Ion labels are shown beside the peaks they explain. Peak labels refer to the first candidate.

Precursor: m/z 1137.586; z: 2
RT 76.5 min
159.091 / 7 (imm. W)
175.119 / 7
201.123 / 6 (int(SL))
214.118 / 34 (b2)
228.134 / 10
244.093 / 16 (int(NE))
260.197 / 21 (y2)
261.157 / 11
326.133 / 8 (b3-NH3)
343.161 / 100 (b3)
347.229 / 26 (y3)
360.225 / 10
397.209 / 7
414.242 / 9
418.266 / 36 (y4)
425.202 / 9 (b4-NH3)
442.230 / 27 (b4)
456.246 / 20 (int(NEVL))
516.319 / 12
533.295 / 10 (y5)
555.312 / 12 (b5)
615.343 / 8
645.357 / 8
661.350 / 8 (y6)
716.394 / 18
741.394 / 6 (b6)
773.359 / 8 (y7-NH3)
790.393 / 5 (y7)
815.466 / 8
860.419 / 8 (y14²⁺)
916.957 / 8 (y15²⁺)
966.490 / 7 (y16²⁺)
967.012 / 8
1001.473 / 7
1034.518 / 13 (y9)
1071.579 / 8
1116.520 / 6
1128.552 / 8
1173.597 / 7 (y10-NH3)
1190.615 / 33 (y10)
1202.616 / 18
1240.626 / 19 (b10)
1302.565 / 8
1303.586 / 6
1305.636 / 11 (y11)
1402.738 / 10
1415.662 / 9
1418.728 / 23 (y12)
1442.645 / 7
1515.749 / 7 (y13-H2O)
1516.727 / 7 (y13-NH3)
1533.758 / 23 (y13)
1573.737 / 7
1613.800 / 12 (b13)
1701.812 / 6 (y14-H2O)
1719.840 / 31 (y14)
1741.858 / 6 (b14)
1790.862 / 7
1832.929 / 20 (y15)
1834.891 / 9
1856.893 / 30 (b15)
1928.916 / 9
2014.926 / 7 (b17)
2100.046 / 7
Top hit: VNEVLWDLDRPFEQDASLK
How sure: probable, 90%
Other contenders: none
Modifications: none
Molecular formula: C102H156N26O33
Monoisotopic mass: 2273.1328 Da
Explained intensity: 73%
Cleavages seen: 15 of 18
Protein: threonine--tRNA ligase (DPMN_048285, A0A9D4DAY6)
Position in protein: 97-115
Organism: Dreissena polymorpha

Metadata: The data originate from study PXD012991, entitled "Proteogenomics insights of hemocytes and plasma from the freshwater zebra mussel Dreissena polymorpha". Origin (species): Dreissena polymorpha. Protease: trypsin. MS/MS acquired on Q Exactive.